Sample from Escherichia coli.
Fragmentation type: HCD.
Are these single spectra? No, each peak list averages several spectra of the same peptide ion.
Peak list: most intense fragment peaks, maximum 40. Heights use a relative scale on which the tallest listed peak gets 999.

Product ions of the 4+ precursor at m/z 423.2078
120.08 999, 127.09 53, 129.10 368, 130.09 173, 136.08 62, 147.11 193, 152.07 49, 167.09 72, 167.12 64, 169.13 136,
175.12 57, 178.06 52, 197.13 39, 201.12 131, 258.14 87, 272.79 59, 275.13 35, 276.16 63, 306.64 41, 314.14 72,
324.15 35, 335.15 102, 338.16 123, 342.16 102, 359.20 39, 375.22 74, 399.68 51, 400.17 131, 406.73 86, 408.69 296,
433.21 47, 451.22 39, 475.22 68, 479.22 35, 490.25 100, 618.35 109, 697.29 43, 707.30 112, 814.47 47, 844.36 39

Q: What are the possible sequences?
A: FGHHGGNHP[Dioxidation]VKDVEK
Posterior probability: 99%

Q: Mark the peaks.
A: [(147.11, "y1"), (276.16, "y2"), (375.22, "y3"), (490.25, "y4"), (618.35, "y5"), (342.16, "b3"), (479.22, "b4"), (707.30, "b7"), (844.36, "b8"), (129.10, "y1-H2O"), (130.09, "y1-NH3"), (258.14, "y2-H2O"), (324.15, "b3-H2O"), (451.22, "a4"), (275.13, "internal HH"), (120.08, "imm. F")]

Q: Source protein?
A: Carbamoyl phosphate synthase small chain (carA, P0A6F1), residues 288 to 302.